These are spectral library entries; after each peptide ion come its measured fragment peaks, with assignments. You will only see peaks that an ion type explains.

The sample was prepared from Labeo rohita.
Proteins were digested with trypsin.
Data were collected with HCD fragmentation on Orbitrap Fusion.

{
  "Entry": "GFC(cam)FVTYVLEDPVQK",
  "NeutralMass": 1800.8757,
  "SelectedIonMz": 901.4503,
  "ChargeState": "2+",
  "mass_to_charge": [120.080,129.102,133.042,136.074,147.112,177.101,275.172,365.122,471.290,828.434,927.507,1191.623],
  "rel_int": [62,35,35,47,26,25,27,59,100,39,55,67],
  "assignment": ["Imm-F","y1-18","Imm-C(cam)","Imm-Y","y1","a2","y2","b3","y4","y7","y8","y10"]
}
Posterior probability: 0.90

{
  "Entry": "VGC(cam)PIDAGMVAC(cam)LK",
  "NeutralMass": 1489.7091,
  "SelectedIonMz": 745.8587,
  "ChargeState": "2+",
  "mass_to_charge": [129.101,130.085,133.042,147.112,157.096,244.090,260.194,289.131,317.125,326.169,371.169,420.221,444.221,491.261,587.797,590.329,667.819,778.387,849.425,964.451,1077.526,1078.531,1174.581],
  "rel_int": [33,5,71,16,15,7,17,27,47,16,11,7,7,22,27,14,9,34,33,83,14,16,100],
  "assignment": ["a2","y1-17","Imm-C(cam)","y1","b2","internal DAG","y2","a3","b3","internal PID","internal C(cam)PI","y3","internal VAC(cam)L","y4","y11^2","y5","y12^2","y7","y8","y9","y10","y10+i","y11"]
}
Posterior probability: 0.99

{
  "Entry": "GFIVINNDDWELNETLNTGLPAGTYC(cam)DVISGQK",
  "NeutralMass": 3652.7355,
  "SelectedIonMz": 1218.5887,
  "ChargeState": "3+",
  "mass_to_charge": [120.079,129.101,141.101,147.112,169.096,177.101,198.086,205.096,216.097,228.133,244.091,258.144,273.116,318.179,332.191,389.252,417.247,419.222,502.336,530.330,532.302,631.377,689.330,689.827,698.328,906.431,1069.498,1227.561,1298.606,1377.628,1378.624,1395.640,1565.744],
  "rel_int": [6,6,11,3,9,5,5,5,12,5,4,5,5,50,8,5,33,26,6,9,15,9,5,8,56,11,8,23,8,8,8,100,7],
  "assignment": ["Imm-F","y1-18","internal PA-28","y1","internal PA","a2","internal NT-18","b2","internal NT","internal IN","internal NE","y2-17","internal NTG","b3","y3","a4","b4","y4","a5","b5","y5","y6","y13-18^2","y13-18^2+i","y13^2","y8","y9","y11","y12","y13-18","y13-17","y13","y15"]
}
Posterior probability: 0.99

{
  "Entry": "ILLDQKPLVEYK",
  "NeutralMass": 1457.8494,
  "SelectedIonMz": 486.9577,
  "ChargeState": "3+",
  "mass_to_charge": [101.070,129.101,130.085,136.075,147.112,199.179,227.174,310.175,310.210,342.200,357.174,421.206,493.784,494.276,502.790,538.288,560.304,565.333,602.314,616.847,651.370,673.392,748.421,876.518,1119.613],
  "rel_int": [10,51,15,27,32,100,33,28,5,7,6,8,8,16,5,8,12,6,6,20,5,10,69,8,7],
  "assignment": ["Imm-Q","y1-18","y1-17","Imm-Y","y1","a2","b2","y2","internal PLV","internal LLD","internal LDQ","y3-18","y8-18^2","y8-17^2","y8^2","y4","y9^2","b5-18","internal PLVEY","y10^2","y5","y11^2","y6","y7","y9"]
}
Posterior probability: 0.99